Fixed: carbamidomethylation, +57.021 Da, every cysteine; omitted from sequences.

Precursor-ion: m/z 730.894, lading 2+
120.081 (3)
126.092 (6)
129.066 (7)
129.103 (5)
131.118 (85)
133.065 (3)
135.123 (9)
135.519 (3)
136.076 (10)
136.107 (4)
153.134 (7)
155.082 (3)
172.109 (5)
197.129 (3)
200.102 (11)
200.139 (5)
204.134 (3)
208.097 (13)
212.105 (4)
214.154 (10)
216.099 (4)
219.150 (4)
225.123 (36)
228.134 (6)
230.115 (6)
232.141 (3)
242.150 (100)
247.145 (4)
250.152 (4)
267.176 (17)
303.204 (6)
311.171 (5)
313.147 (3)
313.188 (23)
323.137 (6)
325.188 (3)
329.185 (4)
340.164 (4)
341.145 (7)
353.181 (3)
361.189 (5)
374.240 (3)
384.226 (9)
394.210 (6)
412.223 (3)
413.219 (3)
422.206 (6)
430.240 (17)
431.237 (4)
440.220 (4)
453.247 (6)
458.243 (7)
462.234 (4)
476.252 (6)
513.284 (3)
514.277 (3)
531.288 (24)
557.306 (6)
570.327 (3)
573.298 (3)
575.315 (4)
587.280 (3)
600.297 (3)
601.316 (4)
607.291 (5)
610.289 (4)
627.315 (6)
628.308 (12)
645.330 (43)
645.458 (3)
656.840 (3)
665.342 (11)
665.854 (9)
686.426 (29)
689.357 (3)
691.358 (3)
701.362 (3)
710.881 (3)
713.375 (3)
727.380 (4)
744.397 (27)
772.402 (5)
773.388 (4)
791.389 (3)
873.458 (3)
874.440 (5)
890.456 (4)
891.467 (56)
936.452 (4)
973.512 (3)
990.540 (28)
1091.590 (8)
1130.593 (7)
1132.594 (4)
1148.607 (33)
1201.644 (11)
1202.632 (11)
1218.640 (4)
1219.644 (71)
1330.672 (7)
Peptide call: LQAGTVFVNTYNK(+6.02) [0.99]
PTMs: a heavy SILAC label on K13
Calculated monoisotopic mass: 1459.7767 Da
Cleavages seen: 11 of 12
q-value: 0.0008
Taxon: Mus musculus
Explained peaks:
242.15  b2
1219.64  y11
891.47  y7
645.33  y5
225.12  b2-NH3
1148.61  y10
990.54  y8
744.40  y6
531.29  y4
313.19  b3
267.18  y2
430.24  y3
628.31  y5-NH3
665.34  y12-H2O²⁺
1201.64  y11-H2O
200.10  int QA
136.08  Imm-Y
214.15  a2
135.12  y1-H2O
1091.59  y9
153.13  y1
129.07  int AG
1330.67  y12-NH3
1130.59  y10-H2O
230.12  int AGT
627.32  y5-H2O
453.25  b5-H2O
172.11  int QA-CO
874.44  y7-NH3
361.19  int FVN
250.15  y2-NH3
727.38  y6-NH3
216.10  int NT
212.11  int AGT-H2O
329.19  int AGTV
136.11  y1-NH3
462.23  int FVNT
601.32  y11-H2O²⁺
219.15  int VF-CO
247.15  int VF
973.51  y8-NH3
353.18  b4-NH3
873.46  y7-H2O
570.33  b6
413.22  y3-NH3
120.08  Imm-F

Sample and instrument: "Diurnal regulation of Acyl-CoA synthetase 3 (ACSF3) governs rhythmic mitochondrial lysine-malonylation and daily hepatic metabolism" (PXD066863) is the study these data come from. Taxon: Mus musculus. Conditions of this sample: material: liver; genotype: Acsf3 knockdown (sh-Acsf3); time: 21 hour; extract: anti-malonyl-lysine antibody enrichment; spike-in: heavy SILAC liver reference mix. Cleavage enzyme: trypsin. Note that the data were acquired on Orbitrap Exploris 480 with HCD fragmentation.